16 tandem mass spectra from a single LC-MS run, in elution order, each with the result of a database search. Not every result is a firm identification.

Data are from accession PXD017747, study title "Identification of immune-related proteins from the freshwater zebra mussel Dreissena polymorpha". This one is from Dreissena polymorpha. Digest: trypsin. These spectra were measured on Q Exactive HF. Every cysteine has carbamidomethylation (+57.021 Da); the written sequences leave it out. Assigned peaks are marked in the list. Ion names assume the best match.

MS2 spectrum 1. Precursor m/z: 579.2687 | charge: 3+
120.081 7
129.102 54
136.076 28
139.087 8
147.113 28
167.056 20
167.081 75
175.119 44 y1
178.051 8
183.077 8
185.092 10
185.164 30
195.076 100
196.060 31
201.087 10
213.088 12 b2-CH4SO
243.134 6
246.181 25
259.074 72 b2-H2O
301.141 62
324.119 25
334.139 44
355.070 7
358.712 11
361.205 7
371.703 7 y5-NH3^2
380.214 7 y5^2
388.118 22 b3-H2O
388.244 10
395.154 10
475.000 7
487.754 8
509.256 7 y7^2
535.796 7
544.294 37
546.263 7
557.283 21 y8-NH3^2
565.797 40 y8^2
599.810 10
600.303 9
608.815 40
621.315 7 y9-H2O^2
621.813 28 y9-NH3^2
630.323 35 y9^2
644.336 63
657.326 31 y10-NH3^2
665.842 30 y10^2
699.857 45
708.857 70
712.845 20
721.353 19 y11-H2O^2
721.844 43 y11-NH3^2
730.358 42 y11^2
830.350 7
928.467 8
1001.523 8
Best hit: EM[Oxidation]EAELEEERK[Carbamyl]QR [70%]

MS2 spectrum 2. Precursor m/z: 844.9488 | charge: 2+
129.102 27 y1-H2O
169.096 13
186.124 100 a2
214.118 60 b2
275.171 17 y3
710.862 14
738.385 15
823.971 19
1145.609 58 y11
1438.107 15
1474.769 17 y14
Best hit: NVSEIDVDKEGVKGAK selected as M+1 [60%]

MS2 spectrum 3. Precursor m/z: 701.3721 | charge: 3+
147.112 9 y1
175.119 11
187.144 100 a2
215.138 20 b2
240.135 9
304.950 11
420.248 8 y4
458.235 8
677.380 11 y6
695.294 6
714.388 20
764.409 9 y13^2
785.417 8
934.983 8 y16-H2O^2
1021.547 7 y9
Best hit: TLEMVHQQLKTDKEVSSK selected as M+1 [90%]
PTMs: none
Elemental formula: C89H153N25O31S
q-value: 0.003
Species: Dreissena polymorpha

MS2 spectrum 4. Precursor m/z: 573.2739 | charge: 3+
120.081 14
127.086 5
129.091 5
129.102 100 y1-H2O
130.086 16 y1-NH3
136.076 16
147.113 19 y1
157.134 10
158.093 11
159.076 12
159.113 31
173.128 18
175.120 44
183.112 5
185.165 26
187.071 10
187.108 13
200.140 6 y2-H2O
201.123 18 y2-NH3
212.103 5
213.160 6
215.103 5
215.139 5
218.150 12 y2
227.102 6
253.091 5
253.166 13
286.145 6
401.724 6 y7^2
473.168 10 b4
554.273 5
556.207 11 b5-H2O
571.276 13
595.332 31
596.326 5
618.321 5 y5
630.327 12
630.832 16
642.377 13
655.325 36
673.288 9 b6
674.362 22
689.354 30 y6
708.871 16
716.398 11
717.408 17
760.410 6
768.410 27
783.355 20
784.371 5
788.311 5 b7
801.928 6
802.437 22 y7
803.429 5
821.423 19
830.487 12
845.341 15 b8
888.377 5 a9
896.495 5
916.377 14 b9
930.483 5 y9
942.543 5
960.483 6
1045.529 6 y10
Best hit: M[Oxidation]ED[Dehydrated]VTVDGALADREAK [35%]; M[Oxidation]E[Dehydrated]DVTVDGALADREAK [35%]; M[Oxidation]EDVT[Dehydrated]VDGALADREAK [15%]
Localization is not certain.
Species: Dreissena polymorpha

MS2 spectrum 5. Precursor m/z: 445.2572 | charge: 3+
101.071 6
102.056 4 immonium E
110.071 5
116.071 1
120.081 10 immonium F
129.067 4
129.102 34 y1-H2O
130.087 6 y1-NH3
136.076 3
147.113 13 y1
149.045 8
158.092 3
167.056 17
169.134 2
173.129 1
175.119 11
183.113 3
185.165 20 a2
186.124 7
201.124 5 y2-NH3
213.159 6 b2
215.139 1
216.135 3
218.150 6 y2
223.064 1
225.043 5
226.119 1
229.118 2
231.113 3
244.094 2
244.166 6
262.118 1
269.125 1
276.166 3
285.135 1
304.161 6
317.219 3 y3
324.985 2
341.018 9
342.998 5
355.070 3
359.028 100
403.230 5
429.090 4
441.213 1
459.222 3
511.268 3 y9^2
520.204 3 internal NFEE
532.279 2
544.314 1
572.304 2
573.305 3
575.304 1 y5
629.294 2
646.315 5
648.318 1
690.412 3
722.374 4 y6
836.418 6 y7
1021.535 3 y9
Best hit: VLVGKNFEEVAK selected as M+1 [99%]
PTMs: none
Elemental formula: C61H101N15O18
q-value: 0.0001
Species: Dreissena polymorpha

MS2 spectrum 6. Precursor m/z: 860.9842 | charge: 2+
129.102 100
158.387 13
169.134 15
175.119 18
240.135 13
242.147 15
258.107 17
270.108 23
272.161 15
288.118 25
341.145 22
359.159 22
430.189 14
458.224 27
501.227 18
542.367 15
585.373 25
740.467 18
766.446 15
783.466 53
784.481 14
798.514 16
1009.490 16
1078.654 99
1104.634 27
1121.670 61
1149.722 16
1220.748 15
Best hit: no peptide assigned

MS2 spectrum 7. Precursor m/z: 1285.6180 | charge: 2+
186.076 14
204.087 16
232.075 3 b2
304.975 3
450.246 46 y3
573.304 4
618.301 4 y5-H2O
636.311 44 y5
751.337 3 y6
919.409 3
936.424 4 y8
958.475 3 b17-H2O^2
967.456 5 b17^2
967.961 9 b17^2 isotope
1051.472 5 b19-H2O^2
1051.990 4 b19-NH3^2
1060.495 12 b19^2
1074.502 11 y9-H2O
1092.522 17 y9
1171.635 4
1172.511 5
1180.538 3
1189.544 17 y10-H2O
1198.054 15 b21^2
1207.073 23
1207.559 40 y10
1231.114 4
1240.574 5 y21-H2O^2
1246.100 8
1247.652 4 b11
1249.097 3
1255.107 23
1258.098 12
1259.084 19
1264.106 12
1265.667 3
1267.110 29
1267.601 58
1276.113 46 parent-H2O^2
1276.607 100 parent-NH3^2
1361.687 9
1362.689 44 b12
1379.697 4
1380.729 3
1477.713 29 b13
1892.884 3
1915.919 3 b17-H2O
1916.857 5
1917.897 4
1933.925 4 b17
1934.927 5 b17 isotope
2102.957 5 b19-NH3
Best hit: ACLVSLGYNIRDDRQGDADFQR selected as M+1 [90%]
PTMs: only the fixed ones
Elemental formula: C107H169N35O37S
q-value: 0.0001
Species: Dreissena polymorpha

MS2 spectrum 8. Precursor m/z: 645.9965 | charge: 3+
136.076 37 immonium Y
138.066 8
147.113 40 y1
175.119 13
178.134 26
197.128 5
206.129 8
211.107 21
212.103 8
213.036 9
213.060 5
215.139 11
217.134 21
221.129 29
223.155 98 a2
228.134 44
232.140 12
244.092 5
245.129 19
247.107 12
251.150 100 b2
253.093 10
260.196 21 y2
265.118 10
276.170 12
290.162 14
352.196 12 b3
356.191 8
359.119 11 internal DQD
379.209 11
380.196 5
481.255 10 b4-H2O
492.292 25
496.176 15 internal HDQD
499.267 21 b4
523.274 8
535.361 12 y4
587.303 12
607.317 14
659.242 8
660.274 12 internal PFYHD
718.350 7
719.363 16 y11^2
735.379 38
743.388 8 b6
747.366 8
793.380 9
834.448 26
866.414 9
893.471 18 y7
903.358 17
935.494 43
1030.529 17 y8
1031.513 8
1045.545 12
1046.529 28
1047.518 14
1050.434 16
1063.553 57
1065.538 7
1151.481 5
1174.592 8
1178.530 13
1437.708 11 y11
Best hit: HLTFPFYHDQDFKIK [75%]

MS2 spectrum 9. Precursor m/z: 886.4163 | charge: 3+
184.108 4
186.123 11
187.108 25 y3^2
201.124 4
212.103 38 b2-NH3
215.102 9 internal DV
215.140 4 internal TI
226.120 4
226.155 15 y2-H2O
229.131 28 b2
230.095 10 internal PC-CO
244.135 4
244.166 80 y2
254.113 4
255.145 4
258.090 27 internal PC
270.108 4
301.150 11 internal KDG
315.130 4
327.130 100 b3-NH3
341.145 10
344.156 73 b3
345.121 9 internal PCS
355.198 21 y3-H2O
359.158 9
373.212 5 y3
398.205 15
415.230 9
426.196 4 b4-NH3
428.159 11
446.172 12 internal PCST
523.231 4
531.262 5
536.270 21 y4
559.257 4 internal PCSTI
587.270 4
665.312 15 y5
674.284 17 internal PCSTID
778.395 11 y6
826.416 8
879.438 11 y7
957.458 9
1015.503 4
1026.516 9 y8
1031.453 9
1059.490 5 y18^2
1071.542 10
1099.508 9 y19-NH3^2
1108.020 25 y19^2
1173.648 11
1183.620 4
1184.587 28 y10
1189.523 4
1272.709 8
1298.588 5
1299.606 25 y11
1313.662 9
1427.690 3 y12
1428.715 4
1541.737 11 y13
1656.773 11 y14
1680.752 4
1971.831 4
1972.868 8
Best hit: GK[Carbamyl]DVPCSTIDNKDGTFTIEYEPK [90%]
PTMs: carbamylation on K2
Elemental formula: C114H177N29O42S
Species: Dreissena polymorpha

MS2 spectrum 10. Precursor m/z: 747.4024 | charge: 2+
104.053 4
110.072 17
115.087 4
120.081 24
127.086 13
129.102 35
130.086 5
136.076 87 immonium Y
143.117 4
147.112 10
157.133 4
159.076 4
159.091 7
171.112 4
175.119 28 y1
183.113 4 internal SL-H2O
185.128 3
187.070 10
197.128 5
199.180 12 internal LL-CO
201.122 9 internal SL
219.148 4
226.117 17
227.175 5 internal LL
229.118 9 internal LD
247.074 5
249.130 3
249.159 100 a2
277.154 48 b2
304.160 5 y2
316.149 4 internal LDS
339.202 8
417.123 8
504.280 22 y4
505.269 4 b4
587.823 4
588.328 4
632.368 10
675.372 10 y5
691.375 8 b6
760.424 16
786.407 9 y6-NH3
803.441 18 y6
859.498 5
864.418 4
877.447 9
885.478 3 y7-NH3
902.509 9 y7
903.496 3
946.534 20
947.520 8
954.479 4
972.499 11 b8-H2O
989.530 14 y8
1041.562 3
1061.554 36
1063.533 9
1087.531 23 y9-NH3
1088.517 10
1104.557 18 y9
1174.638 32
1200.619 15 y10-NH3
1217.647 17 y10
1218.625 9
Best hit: YLLDSVQK[Carbamyl]SLER [90%]
PTMs: carbamylation on K8
Elemental formula: C65H108N18O22
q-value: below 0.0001
Species: Dreissena polymorpha

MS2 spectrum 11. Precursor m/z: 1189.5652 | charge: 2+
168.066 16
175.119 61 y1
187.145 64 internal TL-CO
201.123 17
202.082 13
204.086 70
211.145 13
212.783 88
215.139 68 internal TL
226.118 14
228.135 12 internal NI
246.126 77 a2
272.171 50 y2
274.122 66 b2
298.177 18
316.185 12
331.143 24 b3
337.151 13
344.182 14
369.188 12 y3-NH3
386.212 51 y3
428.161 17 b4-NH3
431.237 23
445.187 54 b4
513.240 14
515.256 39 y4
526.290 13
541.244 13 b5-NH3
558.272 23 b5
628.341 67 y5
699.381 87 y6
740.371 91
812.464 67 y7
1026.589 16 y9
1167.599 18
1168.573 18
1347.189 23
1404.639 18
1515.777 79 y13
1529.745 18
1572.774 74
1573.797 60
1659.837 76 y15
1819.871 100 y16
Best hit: CLGNICSGPNDYTLLALENPR selected as M+1 [99%]
PTMs: only the fixed ones
Elemental formula: C100H161N29O34S2
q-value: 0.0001
Species: Dreissena polymorpha

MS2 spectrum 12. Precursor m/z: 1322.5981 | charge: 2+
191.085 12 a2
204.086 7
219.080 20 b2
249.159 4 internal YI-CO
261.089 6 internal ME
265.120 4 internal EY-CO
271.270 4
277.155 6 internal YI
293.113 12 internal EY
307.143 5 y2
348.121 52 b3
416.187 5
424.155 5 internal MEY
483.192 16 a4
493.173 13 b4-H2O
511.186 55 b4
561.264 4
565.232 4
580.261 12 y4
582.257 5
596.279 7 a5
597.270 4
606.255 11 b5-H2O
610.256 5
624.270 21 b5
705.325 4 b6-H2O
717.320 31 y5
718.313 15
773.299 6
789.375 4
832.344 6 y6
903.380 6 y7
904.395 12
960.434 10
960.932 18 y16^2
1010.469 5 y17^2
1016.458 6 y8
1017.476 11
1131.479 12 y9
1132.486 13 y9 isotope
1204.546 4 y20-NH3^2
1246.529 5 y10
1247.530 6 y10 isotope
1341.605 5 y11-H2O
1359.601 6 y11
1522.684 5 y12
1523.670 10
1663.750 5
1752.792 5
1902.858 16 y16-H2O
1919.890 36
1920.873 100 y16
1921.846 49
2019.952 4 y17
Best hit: SMEYIVPATQ[Deamidated]YLDDLADHCLCK selected as M+1 [75%]; SMEYIVPATQYLDDLADHCLCK selected as M+2 [15%]
Either deamidation, or the instrument picked a heavier isotope.
Species: Dreissena polymorpha

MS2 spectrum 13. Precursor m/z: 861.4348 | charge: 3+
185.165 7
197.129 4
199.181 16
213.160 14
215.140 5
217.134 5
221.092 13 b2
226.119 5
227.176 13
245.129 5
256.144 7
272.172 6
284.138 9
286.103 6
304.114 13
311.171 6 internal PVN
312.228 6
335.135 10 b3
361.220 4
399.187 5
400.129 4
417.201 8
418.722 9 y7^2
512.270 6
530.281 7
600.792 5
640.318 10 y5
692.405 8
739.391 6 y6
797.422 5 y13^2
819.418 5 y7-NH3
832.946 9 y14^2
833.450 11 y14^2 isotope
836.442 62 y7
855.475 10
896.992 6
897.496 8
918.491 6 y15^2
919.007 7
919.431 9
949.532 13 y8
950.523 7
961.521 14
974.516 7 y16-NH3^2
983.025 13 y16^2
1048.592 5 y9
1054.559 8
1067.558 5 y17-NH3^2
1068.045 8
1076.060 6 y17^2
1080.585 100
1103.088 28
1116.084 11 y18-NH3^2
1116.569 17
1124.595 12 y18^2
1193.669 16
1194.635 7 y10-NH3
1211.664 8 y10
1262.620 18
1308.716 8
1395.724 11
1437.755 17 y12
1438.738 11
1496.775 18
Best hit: YGNPWEK[Carbamyl]ARPEYVLPVNFFGR [90%]
PTMs: carbamylation on K7
Elemental formula: C122H172N32O31
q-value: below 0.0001

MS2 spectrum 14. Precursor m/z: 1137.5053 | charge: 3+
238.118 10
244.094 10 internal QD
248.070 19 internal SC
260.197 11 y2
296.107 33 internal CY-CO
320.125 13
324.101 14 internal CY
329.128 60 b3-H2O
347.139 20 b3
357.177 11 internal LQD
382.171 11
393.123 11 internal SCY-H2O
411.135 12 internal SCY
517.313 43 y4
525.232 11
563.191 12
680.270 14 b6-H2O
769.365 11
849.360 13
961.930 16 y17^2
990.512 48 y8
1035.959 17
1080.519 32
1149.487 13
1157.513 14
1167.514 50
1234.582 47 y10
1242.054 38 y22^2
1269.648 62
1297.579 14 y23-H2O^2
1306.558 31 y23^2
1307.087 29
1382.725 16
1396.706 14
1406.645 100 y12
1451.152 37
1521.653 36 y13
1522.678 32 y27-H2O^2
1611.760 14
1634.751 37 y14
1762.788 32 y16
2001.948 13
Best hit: VSCYSTVEGLQDFCGALDGDEDAMRDWALK selected as M+2 [90%]
PTMs: only the fixed ones
Elemental formula: C144H218N38O52S3
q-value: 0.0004
Species: Dreissena polymorpha

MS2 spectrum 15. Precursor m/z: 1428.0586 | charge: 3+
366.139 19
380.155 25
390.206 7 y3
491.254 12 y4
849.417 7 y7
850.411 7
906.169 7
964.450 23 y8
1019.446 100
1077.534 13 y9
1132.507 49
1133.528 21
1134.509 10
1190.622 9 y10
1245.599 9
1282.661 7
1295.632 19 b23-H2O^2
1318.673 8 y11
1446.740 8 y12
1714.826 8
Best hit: LGREQIVNQQDNAELLTAVEQEENIQQLLDNMLTSQR selected as M+1 [50%]

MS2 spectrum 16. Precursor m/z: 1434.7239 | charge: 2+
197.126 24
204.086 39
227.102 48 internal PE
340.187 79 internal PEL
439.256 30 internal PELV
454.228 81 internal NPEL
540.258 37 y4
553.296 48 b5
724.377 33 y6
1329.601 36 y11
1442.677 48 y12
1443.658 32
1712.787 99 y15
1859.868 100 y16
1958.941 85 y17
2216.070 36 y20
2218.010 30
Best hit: VNPELVGSLVFGNVIQTCTDAIYMAR selected as M+1 [90%]
PTMs: only the fixed ones
Elemental formula: C126H203N33O39S2
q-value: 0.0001
Species: Dreissena polymorpha